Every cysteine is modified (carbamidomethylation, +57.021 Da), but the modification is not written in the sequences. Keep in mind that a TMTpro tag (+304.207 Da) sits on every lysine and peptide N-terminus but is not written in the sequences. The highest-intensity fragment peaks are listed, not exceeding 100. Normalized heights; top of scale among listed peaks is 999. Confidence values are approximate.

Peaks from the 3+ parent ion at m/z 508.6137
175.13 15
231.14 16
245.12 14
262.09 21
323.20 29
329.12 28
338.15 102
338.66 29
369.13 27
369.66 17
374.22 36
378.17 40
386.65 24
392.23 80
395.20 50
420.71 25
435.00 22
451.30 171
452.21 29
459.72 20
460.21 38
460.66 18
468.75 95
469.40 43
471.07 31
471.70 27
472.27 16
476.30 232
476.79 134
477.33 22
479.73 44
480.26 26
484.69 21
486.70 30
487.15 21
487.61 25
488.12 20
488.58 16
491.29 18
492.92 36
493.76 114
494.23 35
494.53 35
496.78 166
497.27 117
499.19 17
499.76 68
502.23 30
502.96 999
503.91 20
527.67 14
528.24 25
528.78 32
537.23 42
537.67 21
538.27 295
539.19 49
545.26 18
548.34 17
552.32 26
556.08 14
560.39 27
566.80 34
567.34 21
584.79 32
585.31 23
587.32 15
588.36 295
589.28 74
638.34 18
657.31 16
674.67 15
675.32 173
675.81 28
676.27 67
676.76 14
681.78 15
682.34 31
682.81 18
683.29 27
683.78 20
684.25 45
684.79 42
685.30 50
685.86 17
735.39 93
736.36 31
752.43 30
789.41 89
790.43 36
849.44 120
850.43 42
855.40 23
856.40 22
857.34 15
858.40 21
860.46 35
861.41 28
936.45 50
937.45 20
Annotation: 338.15 = y(2), 451.30 = y(3), 538.27 = y(4), 789.41 = y(6), 395.20 = y(6)^2, 936.45 = y(7), 468.75 = y(7)^2, 566.80 = y(9)^2, 392.23 = b(1), 588.36 = b(3), 735.39 = b(4), 849.44 = b(5), 493.76 = b(6)^2, 537.23 = b(7)^2, 560.39 = a(3), 675.32 = y(5) or b(9)^2, 502.96 = precursor-H2O^3, 452.21 = y(3) M+1, 539.19 = y(4) M+1, 589.28 = b(3) M+1, 736.36 = b(4) M+1, 790.43 = y(6) M+1, 850.43 = b(5) M+1, 937.45 = y(7) M+1
Proposed sequence: SPVFNHSLYR
ID confidence: 99%
PTMs: only the fixed ones
Elemental formula: C64[13C]7H107N17[15N]2O18
Precursor error: -1.6 ppm
Cleavages seen: 7 of 9
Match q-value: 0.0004
Protein: Mediator of RNA polymerase II transcription subunit 15 (MED15, Q96RN5)
Residues: 631-640
Neutral mass: 1522.819 Da
Order not fixed by the main ion series: P2-V3, Y9-R10

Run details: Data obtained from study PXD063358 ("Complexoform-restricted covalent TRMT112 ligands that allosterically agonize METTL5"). Species of origin: Homo sapiens. Chemical proteomic (activity-based protein profiling) study of bicyclopyrrolidine acrylamide stereoprobes to find proteins they engage stereoselectively in human cancer cells, leading to a TRMT112 ligand that acts only in the METTL5 complex. These runs are fractions of one TMT multiplex from protein-directed ABPP in Ramos cells pretreated with non-alkyne competitors or DMSO and then with stereomatched alkyne probes. Conditions of this sample: strain: Ramos; material: cells; extract: streptavidin enrichment of probe-labelled proteins (protein-directed ABPP); method: TMT multiplex, MS3, Orbitrap; multiplexed conditions: DMSO or competitors FWG-1A, FWG-1B, FWG-2A, FWG-2B (50 µM, 3 h) followed by alkyne probes FWG-3A, FWG-3B, FWG-4A, FWG-4B (10 µM, 1 h); fraction: 10. Proteins were cut into peptides with trypsin. Note that fragmentation was by CID. Fragments were measured at unit resolution, so match them within 0.5 m/z.